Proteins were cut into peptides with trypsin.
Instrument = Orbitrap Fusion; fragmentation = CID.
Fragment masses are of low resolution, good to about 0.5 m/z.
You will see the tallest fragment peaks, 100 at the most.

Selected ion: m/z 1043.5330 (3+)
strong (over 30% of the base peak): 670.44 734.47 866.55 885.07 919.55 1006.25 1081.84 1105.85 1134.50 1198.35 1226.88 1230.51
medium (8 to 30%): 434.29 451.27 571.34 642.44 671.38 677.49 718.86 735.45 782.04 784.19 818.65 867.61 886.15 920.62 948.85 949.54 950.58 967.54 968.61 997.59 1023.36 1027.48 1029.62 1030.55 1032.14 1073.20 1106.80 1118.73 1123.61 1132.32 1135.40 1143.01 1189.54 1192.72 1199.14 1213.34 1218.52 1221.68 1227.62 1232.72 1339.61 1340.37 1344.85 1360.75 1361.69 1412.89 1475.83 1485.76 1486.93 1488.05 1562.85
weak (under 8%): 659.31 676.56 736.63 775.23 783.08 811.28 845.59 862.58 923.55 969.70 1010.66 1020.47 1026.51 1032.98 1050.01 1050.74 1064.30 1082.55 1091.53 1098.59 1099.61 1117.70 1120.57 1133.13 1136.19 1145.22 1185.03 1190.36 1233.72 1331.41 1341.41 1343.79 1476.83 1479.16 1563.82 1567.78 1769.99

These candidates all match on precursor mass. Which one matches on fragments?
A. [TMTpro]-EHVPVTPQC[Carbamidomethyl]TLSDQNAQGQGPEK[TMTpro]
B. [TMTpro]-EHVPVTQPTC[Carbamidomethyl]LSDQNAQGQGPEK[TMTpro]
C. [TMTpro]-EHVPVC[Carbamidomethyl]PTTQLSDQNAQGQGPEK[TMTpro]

Choice A, [TMTpro]-EHVPVTPQC[Carbamidomethyl]TLSDQNAQGQGPEK[TMTpro].

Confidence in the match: 99%
Peak identities: [(451.27, "y1"), (571.34, "b2"), (642.44, "a3"), (670.44, "b3"), (671.38, "b3 isotope"), (677.49, "y3"), (734.47, "y4"), (735.45, "y4 isotope"), (782.04, "y12++"), (784.19, "b11++"), (818.65, "b12-H2O++"), (845.59, "y5-NH3"), (862.58, "y5"), (866.55, "b5"), (867.61, "b5 isotope"), (885.07, "b13++"), (919.55, "y6"), (920.62, "y6 isotope"), (967.54, "b6"), (968.61, "b6 isotope"), (1006.25, "b15++"), (1029.62, "y7-H2O"), (1030.55, "y7-NH3"), (1081.84, "y17++"), (1105.85, "b17++"), (1118.73, "y8"), (1132.32, "y18++"), (1134.50, "b18++"), (1192.72, "b8"), (1198.35, "b19++"), (1226.88, "b20++"), (1230.51, "y20++"), (1232.72, "y9"), (1233.72, "y9 isotope"), (1343.79, "y10-NH3"), (1360.75, "y10"), (1361.69, "y10 isotope"), (1475.83, "y11"), (1476.83, "y11 isotope"), (1562.85, "y12"), (1563.82, "y12 isotope")]